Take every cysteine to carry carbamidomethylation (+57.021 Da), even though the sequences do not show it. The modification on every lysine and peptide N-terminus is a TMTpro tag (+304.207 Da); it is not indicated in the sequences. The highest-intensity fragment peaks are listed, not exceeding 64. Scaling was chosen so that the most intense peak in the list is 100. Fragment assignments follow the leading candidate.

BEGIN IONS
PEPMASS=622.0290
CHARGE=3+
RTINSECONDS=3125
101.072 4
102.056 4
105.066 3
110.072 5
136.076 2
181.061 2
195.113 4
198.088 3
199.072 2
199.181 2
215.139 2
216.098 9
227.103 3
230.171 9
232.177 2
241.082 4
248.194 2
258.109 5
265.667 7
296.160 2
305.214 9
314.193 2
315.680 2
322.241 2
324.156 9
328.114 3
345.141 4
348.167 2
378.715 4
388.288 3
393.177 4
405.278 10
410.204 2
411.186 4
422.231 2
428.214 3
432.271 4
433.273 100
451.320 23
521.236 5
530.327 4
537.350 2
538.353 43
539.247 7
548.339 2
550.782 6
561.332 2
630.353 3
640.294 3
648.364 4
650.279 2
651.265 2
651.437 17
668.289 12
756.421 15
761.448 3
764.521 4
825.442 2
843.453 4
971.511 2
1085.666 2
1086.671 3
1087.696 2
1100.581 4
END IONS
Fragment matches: 451.320 y1; 538.353 y2; 651.437 y3; 764.521 y4; 433.273 b1; 530.327 b2; 756.421 b4; 843.453 b5; 971.511 b6; 825.442 b5-18; 405.278 a1; 195.113 internal PP; 198.088 internal SQ-18; 216.098 internal SQ; 227.103 internal PE; 258.109 internal QE; 324.156 internal PPE; 345.141 internal ESQ; 411.186 internal PPES; 539.247 internal PPESQ; 668.289 internal PPESQE; 101.072 immonium Q; 102.056 immonium E; 305.214 intact tag
Match: QPPESQELLSK
Match probability: 0.99
Other candidates: none
Modifications: only the fixed ones
Formula: C70[13C]14H140N16[15N]4O26
Calculated mass: 1863.0599 Da
Mass error: +2.8 ppm
Measured neutral mass: 1863.065 Da

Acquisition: The analysed material came from Arabidopsis thaliana. Sample details: material: seedlings; medium: MS solid medium. Proteins were digested with trypsin. Which instrument and fragmentation? Q Exactive HF and HCD.